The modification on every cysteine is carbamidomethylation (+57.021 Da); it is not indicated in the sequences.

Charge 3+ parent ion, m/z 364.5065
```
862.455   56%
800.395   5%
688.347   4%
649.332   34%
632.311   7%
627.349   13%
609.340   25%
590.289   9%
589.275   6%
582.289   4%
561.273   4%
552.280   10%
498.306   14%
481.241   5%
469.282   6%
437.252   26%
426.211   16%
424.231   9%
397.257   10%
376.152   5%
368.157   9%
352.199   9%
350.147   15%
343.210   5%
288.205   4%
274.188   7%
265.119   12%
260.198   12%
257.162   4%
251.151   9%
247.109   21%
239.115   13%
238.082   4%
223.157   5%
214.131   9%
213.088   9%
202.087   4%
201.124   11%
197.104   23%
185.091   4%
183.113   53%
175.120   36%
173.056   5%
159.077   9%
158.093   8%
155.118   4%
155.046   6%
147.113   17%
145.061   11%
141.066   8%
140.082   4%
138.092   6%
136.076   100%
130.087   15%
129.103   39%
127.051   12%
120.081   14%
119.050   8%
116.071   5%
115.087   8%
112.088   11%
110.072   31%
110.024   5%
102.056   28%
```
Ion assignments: {"E immonium": 102.06, "H immonium": 110.07, "y1-H2O": 129.10, "y1-NH3": 130.09, "Y immonium": 136.08, "a2": 145.06, "y1": 147.11, "b2-H2O": 155.05, "b2": 173.06, "y2": 260.20, "internal-ETH-H2O": 350.15, "internal-THL": 352.20, "internal-ETH": 368.16, "y3": 397.26, "internal-ETHL": 481.24, "y4": 498.31, "y5-H2O": 609.34, "y5": 627.35}
First choice: DGEYETHLK
Assignment confidence: 99%
Mods: none
Molecular formula: C47H70N12O18
Monoisotopic mass: 1090.4931 Da
Mass error: +4.2 ppm
Share of listed intensity explained: 40%
Neutral mass: 1090.498 Da

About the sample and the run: Digestion of the proteins employed trypsin. Instrument | Q Exactive.